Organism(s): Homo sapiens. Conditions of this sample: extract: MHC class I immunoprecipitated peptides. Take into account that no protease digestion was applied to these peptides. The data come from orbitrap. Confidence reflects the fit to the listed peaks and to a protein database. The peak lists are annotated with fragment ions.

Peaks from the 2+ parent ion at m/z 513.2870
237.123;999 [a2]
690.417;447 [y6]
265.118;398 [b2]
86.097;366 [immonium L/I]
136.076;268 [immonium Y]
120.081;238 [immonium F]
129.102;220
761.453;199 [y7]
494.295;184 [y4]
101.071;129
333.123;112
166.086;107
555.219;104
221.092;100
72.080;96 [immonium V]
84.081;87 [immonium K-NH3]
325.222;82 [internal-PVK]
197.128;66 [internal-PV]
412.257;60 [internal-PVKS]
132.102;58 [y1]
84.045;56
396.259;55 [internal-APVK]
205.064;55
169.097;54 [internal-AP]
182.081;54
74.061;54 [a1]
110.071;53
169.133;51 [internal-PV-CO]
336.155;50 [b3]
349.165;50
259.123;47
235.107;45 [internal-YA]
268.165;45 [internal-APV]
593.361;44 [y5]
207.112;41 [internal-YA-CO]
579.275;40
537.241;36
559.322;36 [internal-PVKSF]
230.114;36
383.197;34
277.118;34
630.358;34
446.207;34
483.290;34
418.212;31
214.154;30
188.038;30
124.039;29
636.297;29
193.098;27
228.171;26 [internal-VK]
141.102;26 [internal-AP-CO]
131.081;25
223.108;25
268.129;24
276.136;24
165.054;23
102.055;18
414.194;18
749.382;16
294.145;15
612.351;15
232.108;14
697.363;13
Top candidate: TYAPVKSFL, 99%
Mods: none; Chemical formula: C50H76N10O13; Monoisotopic mass: 1024.5593 Da; Precursor mass error: +0.1 ppm; Bonds covered: 5 of 8; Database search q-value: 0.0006; Protein match: CMP-N-acetylneuraminate-beta-galactosamide-alpha-2,3-sialyltransferase 2 (ST3GAL2, Q16842); Protein positions: 239-247; Observed mass: 1024.559 Da